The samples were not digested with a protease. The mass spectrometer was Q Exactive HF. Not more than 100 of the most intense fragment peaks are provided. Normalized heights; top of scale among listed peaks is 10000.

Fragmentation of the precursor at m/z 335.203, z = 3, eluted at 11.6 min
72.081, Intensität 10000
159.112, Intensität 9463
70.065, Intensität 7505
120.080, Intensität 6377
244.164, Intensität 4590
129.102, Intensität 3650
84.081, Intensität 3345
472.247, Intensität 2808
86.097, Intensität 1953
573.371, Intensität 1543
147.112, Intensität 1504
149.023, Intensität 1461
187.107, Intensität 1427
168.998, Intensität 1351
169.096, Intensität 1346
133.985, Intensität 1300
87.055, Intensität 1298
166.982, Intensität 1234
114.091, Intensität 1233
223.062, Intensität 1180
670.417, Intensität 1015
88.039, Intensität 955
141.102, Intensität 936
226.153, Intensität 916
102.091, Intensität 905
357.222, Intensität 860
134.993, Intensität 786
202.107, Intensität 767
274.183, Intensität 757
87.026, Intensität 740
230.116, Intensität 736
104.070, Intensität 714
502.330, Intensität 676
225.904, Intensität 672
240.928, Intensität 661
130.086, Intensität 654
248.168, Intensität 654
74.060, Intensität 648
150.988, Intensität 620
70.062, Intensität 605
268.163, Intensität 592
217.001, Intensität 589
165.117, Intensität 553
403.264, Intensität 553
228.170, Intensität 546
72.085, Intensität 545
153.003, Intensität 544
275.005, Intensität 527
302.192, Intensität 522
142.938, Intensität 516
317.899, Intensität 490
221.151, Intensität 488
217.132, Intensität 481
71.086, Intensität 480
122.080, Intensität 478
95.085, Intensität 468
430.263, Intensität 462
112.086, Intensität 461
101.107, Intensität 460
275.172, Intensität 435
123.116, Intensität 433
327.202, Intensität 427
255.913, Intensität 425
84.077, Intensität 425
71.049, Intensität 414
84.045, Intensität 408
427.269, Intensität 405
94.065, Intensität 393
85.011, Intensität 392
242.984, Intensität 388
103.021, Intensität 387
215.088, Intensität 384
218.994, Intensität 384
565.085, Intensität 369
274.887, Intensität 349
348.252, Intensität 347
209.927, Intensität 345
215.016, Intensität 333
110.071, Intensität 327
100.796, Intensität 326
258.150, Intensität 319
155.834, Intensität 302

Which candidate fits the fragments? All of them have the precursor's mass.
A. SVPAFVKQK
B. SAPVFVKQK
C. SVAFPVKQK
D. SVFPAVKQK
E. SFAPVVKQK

D
The b and y ion matches total 6 for A, 5 for B, 6 for C, 8 for D and 5 for E.

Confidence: almost certain
Peak identities: y1 (147.11) | y1++ (74.06) | y2 (275.17) | y3 (403.26) | y4 (502.33) | y5 (573.37) | y6 (670.42) | b2 (187.11) | y1-H2O (129.10) | y1-NH3 (130.09) | y6-NH3++ (327.20) | b2-H2O (169.10) | a2 (159.11) | internal-VK (228.17) | internal-PAV (268.16) | imm P (70.07) | imm V (72.08) | imm Q-NH3 (84.05) | imm K-NH3 (84.08) | imm K (101.11) | imm F (120.08)